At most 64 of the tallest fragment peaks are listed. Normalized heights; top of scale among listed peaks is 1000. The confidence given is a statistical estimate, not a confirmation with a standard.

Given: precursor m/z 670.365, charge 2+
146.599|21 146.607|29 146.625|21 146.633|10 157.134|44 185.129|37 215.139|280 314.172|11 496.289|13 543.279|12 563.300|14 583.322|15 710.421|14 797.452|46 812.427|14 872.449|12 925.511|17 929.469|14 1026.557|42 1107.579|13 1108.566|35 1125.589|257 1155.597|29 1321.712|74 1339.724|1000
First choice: ALETQSKNGPVPV
Chance of being right: 0.99
Elemental formula: C58H98N16O20 | Calculated monoisotopic mass: 1338.7143 Da | Explained intensity: 91% | Bonds covered: 8 of 12 | Protein match: Ephrin type-A receptor 3 (EPHA3, P29320) | Location: 971-983 | Neutral mass: 1338.715 Da
Peak labels: precursor+ (1339.72), y2+ (215.14), b11+ (1125.59), y8+ (797.45), a2+ (157.13), y10+ (1026.56), b2+ (185.13), b11-NH3+ (1108.57), y11+ (1155.60), y9+ (925.51), y7+ (710.42), b9+ (929.47), b11++ (563.30), b11-H2O+ (1107.58), b8+ (872.45), b5+ (543.28), b3+ (314.17)

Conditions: This sample is of Homo sapiens origin. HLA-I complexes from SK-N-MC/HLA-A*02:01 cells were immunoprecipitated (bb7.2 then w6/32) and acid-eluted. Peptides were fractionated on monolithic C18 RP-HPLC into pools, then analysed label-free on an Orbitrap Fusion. Sample details: run type: fraction series; strain: SK-N-MC expressing HLA-A*02:01; material: cells; health: Ewing sarcoma; treatment: untreated; extract: HLA class I peptides (bb7.2 immunoprecipitation); fraction: 4. Undigested sample; no protease applied. These spectra were measured on Orbitrap Fusion.